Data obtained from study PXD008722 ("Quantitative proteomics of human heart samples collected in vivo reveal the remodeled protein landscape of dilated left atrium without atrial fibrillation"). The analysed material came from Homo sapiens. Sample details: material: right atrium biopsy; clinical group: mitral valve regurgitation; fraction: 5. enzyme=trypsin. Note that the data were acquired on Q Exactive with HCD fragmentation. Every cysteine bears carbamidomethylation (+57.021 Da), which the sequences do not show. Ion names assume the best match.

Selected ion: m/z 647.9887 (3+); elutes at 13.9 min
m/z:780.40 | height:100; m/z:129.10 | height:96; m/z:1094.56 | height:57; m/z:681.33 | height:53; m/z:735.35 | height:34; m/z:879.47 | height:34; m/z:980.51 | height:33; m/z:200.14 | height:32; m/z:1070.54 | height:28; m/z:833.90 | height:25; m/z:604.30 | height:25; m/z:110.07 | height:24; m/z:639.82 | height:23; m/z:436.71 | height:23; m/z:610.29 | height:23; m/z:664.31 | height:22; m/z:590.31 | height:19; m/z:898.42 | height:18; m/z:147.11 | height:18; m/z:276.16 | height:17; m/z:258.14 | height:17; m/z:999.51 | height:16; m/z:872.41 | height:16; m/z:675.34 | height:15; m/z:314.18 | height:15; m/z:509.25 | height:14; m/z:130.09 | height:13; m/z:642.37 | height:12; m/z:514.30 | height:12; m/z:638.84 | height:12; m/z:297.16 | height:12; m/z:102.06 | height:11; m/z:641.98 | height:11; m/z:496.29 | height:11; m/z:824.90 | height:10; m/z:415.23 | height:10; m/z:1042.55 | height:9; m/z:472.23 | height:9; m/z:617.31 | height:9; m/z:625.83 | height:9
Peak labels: y1 +K 147.11, y2 +E 276.16, y6 664.31, y7 +A 735.35, y8 +H 872.41, y8++ 436.71, y9++ +A 472.23, b8 999.51, b9 +A 1070.54, b10++ +H 604.30, b11++ +A 639.82, b12++ +A 675.34, b15++ +STE 833.90, b16++ +E 898.42, y1-H2O 129.10, y1-NH3 130.09, y2-H2O 258.14, b15-H2O++ 824.90, a9 1042.55, precursor-H2O+++ 641.98, imm. E 102.06, imm. H 110.07
Peptide call: KRELDVEEAHAASTEEK (0.99)
Modifications: none
Chemical formula: C80H132N24O32
Theoretical neutral mass: 1940.9439 Da
Precursor mass error: +0.2 ppm
Cleavages seen: 7 of 16
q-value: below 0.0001
Measured neutral mass: 1940.944 Da
Order taken from the database: K1-E8, S13-E15